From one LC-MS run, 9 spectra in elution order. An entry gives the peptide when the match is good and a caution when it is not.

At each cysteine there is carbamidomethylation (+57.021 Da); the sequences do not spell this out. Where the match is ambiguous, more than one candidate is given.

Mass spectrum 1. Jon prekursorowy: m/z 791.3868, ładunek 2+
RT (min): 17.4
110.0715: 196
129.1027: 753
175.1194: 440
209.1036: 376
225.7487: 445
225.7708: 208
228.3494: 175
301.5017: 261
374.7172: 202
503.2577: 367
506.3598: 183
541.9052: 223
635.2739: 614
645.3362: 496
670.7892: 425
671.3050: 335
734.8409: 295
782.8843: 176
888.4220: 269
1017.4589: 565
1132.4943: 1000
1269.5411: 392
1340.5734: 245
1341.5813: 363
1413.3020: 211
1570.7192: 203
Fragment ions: y1 = 175.1194, y5 = 503.2577, y7 = 645.3362, y9 = 888.4220, y10 = 1017.4589, y11 = 1132.4943, y12 = 1269.5411, y12 2+ = 635.2739, y13 = 1340.5734, y13 2+ = 670.7892, y14 2+ = 734.8409, parent-NH3 2+ = 782.8843, int AH = 209.1036, immonium H = 110.0715, y13 isotope = 1341.5813
Proposed sequence: LKAHDEQN[+0.9840]AAGVGDR
Conf.: probable, 95%
Cleavages seen: 9 of 14

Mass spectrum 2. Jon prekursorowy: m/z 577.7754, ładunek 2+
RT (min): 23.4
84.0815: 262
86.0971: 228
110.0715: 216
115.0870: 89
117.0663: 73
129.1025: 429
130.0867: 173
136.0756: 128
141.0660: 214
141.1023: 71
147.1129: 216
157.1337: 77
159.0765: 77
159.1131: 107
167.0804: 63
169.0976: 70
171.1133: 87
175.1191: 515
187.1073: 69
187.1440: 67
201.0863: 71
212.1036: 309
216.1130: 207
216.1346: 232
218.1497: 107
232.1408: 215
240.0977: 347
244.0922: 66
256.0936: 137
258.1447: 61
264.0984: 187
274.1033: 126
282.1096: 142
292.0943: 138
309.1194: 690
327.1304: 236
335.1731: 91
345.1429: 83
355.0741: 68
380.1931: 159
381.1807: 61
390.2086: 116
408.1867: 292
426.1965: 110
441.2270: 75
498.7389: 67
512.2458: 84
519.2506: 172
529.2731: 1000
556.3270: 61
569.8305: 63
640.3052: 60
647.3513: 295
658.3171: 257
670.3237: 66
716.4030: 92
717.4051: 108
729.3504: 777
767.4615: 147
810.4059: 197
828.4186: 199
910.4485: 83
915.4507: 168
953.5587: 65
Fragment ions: y1 = 175.1191, y3 = 390.2086, y4 = 519.2506, y5 = 647.3513, y6 = 810.4059, y7 2+ = 441.2270, y8 2+ = 498.7389, b2 = 159.0765, b3 = 274.1033, b4 = 345.1429, b2-H2O = 141.0660, b3-H2O = 256.0936, b4-H2O = 327.1304, immonium K-NH3 = 84.0815, immonium Y = 136.0756
Proposed sequence: GTDAYKESQR
Conf.: secure, 99%
Cleavages seen: 7 of 9
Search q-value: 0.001

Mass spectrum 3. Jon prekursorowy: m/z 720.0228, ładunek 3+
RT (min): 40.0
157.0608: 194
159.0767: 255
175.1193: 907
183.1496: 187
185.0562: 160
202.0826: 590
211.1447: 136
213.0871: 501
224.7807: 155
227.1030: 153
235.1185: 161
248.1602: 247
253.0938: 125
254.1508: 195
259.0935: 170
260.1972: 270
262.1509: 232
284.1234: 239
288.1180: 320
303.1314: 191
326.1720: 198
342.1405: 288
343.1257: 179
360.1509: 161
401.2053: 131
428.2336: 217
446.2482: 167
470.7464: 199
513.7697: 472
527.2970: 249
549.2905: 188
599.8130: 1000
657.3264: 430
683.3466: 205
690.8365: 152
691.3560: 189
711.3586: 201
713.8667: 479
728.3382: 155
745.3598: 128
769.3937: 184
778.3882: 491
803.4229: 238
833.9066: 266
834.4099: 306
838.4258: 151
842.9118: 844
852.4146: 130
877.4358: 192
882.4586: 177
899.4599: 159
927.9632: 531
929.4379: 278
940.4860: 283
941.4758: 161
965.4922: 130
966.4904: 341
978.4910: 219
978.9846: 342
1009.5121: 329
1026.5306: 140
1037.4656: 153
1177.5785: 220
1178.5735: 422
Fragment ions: y1 = 175.1193, y3 = 446.2482, y6 = 745.3598, y9 = 1026.5306, y9 2+ = 513.7697, y10 2+ = 549.2905, y11 2+ = 599.8130, y12 2+ = 657.3264, y13 2+ = 713.8667, y14 2+ = 778.3882, y15 2+ = 842.9118, y16 2+ = 899.4599, y17 2+ = 927.9632, y18 2+ = 978.4910, b2 = 202.0826, b3 = 303.1314, b4 = 360.1509, y3-H2O = 428.2336, y6-NH3 = 728.3382, y9-NH3 = 1009.5121, y14-H2O 2+ = 769.3937, y15-H2O 2+ = 833.9066, b2-NH3 = 185.0562, b4-H2O = 342.1405, b4-NH3 = 343.1257, int TG = 159.0767, int PL-CO = 183.1496, int PL = 211.1447, int EE = 259.0935, int DTA = 288.1180, int TGIE = 401.2053, y15-H2O 2+ isotope = 834.4099, y18 2+ isotope = 978.9846
Proposed sequence: SNTGIEEIDTAPLAPSDRDR as its M+1 isotope
Conf.: secure, 99%
Cleavages seen: 13 of 19
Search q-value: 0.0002

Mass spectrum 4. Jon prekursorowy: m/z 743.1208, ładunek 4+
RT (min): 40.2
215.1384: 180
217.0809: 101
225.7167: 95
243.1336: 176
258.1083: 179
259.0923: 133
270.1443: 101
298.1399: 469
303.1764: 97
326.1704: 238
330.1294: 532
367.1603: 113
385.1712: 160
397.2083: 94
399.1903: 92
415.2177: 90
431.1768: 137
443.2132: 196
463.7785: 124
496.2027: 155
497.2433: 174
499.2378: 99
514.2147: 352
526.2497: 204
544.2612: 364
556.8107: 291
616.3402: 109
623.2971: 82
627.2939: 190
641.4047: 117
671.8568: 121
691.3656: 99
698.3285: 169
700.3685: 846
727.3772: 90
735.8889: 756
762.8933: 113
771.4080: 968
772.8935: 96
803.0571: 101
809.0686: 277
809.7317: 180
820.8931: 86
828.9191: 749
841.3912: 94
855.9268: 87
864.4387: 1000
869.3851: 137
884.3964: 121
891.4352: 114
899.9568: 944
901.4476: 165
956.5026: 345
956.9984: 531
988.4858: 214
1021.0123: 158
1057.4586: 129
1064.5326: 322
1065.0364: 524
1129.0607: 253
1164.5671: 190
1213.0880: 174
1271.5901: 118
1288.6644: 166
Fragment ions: y2 = 303.1764, y5 = 641.4047, y7 2+ = 463.7785, y9 2+ = 556.8107, y11 2+ = 671.8568, y12 2+ = 700.3685, y13 2+ = 735.8889, y14 2+ = 771.4080, y15 2+ = 828.9191, y16 2+ = 864.4387, y17 2+ = 899.9568, y18 2+ = 956.5026, y19 2+ = 1021.0123, y20 2+ = 1064.5326, y21 2+ = 1129.0607, y22 2+ = 1164.5671, y23 2+ = 1213.0880, y23 3+ = 809.0686, b3 = 330.1294, b4 = 443.2132, b5 = 544.2612, b8 = 841.3912, b10 = 1057.4586, y12-H2O 2+ = 691.3656, y13-NH3 2+ = 727.3772, y14-NH3 2+ = 762.8933, y16-NH3 2+ = 855.9268, y17-NH3 2+ = 891.4352, b5-H2O = 526.2497, b6-H2O = 623.2971, a4 = 415.2177, int LT = 215.1384, int ES = 217.0809, int EL = 243.1336, int AAD = 258.1083, int EE = 259.0923, int TPA = 270.1443, int PAE = 298.1399, int PAES = 385.1712, int TPAE = 399.1903, int PAESE = 514.2147, int PAESEL = 627.2939, y18 2+ isotope = 956.9984, y20 2+ isotope = 1065.0364
Proposed sequence: AEELTPAESELAADAAGTEGEERPIKQR as its M+1 isotope
Conf.: secure, 99%
Cleavages seen: 19 of 27
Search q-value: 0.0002

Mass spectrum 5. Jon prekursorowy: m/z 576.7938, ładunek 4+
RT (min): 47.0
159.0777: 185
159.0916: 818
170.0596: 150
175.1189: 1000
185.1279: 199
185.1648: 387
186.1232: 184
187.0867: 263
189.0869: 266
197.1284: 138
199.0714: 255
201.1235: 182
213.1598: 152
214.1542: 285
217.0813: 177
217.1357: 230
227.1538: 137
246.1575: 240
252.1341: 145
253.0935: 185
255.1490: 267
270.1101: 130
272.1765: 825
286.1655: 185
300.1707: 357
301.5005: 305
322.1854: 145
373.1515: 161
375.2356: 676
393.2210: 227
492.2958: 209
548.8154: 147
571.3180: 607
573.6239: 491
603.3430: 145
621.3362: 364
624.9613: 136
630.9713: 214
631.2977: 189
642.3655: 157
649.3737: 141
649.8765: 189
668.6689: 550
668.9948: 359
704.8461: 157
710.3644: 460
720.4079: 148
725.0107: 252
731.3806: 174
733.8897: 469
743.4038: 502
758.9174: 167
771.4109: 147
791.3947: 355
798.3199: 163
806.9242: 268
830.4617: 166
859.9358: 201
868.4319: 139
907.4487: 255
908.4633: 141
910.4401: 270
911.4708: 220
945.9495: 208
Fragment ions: y1 = 175.1189, y3 = 375.2356, y5 = 603.3430, y8 = 830.4617, y13 2+ = 733.8897, y14 2+ = 791.3947, y15 2+ = 859.9358, y15 3+ = 573.6239, y17 2+ = 945.9495, y17 3+ = 630.9713, y18 3+ = 668.6689, b2 = 300.1707, b16 2+ = 907.4487, a2 = 272.1765, immonium W = 159.0916
Proposed sequence: LWLGDHDSTEYRGAVLDVTR as its M+1 isotope
Conf.: secure, 99%
Cleavages seen: 10 of 19
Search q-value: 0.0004

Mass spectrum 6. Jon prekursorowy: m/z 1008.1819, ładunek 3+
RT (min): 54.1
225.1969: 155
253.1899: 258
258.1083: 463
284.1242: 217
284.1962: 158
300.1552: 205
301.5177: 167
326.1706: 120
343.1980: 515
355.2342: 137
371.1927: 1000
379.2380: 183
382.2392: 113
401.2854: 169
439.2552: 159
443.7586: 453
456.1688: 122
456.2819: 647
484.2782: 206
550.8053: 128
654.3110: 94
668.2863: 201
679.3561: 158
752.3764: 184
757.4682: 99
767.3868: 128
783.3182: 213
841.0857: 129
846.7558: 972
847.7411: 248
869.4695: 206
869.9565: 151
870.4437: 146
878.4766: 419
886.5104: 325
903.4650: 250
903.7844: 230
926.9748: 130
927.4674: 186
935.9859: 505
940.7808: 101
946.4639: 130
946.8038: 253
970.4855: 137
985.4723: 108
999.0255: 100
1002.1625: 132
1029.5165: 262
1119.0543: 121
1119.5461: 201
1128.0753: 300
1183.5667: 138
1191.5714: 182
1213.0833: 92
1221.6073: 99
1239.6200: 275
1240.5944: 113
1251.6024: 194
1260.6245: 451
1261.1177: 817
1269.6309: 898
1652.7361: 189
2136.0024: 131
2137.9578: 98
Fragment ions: y3 = 401.2854, y6 = 757.4682, y6 2+ = 379.2380, y7 = 886.5104, y7 2+ = 443.7586, y9 2+ = 550.8053, y11 2+ = 679.3561, y14 2+ = 878.4766, y15 2+ = 935.9859, y19 2+ = 1128.0753, y22 2+ = 1269.6309, y25 3+ = 946.4639, b4 = 371.1927, b5 = 484.2782, b8 = 767.3868, b20 = 2136.0024, y7-NH3 = 869.4695, y14-NH3 2+ = 869.9565, y15-H2O 2+ = 926.9748, y15-NH3 2+ = 927.4674, y19-H2O 2+ = 1119.0543, y19-NH3 2+ = 1119.5461, y20-H2O 2+ = 1183.5667, y22-H2O 2+ = 1260.6245, y22-NH3 2+ = 1261.1177, a4 = 343.1980, a5 = 456.2819, parent-NH3 3+ = 1002.1625, int EQ = 258.1083, int PGE = 284.1242, int EGL = 300.1552, y25 3+ isotope = 946.8038
Proposed sequence: IAEGLPGEPTADDLREQEVDEARELLR as its M+1 isotope
Conf.: probable, 90%
Cleavages seen: 11 of 26
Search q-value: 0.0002

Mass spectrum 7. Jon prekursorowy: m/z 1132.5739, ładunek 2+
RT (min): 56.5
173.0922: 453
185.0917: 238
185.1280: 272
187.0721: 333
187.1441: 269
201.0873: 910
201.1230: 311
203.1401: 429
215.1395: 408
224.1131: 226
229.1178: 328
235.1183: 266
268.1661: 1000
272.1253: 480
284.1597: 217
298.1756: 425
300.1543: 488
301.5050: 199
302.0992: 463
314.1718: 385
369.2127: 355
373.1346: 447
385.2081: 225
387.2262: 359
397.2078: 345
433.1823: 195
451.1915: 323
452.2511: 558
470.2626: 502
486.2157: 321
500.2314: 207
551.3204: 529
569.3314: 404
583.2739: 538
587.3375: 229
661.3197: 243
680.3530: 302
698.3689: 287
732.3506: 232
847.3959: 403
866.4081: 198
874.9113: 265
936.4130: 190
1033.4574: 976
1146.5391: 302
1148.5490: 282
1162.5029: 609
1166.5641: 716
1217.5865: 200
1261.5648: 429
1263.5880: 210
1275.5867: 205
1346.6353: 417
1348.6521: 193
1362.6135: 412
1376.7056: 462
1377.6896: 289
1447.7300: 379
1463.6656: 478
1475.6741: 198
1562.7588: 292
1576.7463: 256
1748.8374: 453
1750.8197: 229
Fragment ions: y2 = 203.1401, b2 = 173.0922, b4 = 387.2262, b6 = 587.3375, b11 = 1166.5641, b13 = 1376.7056, b14 = 1447.7300, b15 = 1562.7588, b17 = 1748.8374, b17 2+ = 874.9113, y2-H2O = 185.1280, y3-H2O = 314.1718, y4-H2O = 385.2081, b3-H2O = 268.1661, b4-H2O = 369.2127, b5-H2O = 470.2626, b6-H2O = 569.3314, b7-H2O = 698.3689, b11-H2O = 1148.5490, int AEA = 272.1253, int IAD = 300.1543, int DAD = 302.0992, int ADAD = 373.1346, int PIAD = 397.2078, int EPHS = 451.1915, int PIADAD = 583.2739
Proposed sequence: ATLTTVEPHSEPIADADLAEAL
Conf.: probable, 90%
Cleavages seen: 9 of 21
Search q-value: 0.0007

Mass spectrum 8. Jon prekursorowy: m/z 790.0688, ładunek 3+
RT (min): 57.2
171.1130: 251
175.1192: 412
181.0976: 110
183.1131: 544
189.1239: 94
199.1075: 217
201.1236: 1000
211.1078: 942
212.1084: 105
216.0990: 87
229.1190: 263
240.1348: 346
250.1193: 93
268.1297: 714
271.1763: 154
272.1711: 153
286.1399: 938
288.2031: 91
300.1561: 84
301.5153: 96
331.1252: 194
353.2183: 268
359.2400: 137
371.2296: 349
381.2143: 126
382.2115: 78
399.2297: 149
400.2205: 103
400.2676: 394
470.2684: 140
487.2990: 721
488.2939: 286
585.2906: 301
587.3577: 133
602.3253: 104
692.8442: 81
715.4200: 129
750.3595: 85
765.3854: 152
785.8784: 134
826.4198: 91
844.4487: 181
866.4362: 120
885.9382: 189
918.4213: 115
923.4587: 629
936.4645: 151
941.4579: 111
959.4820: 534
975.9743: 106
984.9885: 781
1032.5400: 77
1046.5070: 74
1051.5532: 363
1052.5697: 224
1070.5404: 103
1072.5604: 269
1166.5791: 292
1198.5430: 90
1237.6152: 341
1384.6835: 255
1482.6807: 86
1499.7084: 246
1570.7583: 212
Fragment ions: y1 = 175.1192, y2 = 288.2031, y4 = 487.2990, y5 = 602.3253, y6 = 765.3854, y7 = 866.4362, y8 = 923.4587, y9 = 1051.5532, y10 = 1166.5791, y11 = 1237.6152, y12 = 1384.6835, y12 2+ = 692.8442, y13 = 1499.7084, y13 2+ = 750.3595, y14 = 1570.7583, y14 2+ = 785.8784, y16 2+ = 885.9382, y17 2+ = 936.4645, y18 2+ = 984.9885, b2 = 229.1190, b3 = 286.1399, y2-NH3 = 271.1763, y4-NH3 = 470.2684, y13-NH3 = 1482.6807, y18-H2O 2+ = 975.9743, b2-H2O = 211.1078, b3-H2O = 268.1297, b4-H2O = 381.2143, a2 = 201.1236, int GL = 171.1130, int PT-H2O = 181.0976, int PT = 199.1075, int LAD = 300.1561, int PTSLAD = 585.2906
Proposed sequence: EVGLPTSLADFADKGTYDAQLR as its M+1 isotope
Conf.: secure, 99%
Cleavages seen: 18 of 21
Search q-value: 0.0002

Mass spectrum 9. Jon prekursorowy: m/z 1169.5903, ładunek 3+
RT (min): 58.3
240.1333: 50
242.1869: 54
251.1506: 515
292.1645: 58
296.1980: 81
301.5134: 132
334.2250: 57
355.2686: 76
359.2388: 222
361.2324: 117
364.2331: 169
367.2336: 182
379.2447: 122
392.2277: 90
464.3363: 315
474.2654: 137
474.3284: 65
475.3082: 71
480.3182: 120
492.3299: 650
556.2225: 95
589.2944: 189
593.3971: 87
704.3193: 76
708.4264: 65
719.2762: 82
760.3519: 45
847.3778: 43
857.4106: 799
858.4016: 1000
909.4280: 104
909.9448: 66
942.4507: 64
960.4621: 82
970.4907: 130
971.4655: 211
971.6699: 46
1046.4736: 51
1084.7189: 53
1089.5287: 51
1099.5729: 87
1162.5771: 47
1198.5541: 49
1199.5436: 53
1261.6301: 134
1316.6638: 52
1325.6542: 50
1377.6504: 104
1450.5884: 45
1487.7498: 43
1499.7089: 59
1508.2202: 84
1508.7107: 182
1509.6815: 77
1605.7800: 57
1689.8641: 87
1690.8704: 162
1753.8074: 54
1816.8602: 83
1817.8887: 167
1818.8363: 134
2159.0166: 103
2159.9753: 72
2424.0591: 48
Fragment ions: y3 = 359.2388, y4 = 474.2654, y5 = 589.2944, y7 = 760.3519, y8 = 857.4106, y9 = 970.4907, y11 = 1261.6301, y16 = 1816.8602, y18 2+ = 1046.4736, y27 2+ = 1508.2202, b2 = 242.1869, b3 = 379.2447, b4 = 492.3299, b10 = 1084.7189, b13 2+ = 708.4264, b15 = 1690.8704, b23 2+ = 1325.6542, y27-NH3 2+ = 1499.7089, b3-H2O = 361.2324, b4-NH3 = 475.3082, b23-H2O 2+ = 1316.6638, b27-NH3 2+ = 1508.7107, a4 = 464.3363, int LH = 251.1506, int YK = 292.1645, int PVV = 296.1980, int LHI = 364.2331, int PVVA = 367.2336, int PVVAI = 480.3182, int PDEVD = 556.2225, int PVVAIL = 593.3971
Proposed sequence: KLHIPVVAILDTN[+0.9840]CDPDEVDYKIPGNDDAIR
Conf.: favoured, 65%
Other possibilities: KLHIPVVAILDTNCDPDEVDYKIPGN[+0.9840]DDAIR - outside chance, 15%
Localization is not certain.

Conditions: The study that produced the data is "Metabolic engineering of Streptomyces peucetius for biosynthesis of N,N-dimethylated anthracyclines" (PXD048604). The biological source of the sample is Streptomyces peucetius subsp. caesius. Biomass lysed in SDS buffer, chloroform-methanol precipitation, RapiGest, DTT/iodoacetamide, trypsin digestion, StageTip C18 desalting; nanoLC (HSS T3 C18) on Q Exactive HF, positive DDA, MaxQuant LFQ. Proteins were subjected to digestion with trypsin. Measured on Q Exactive HF (HCD).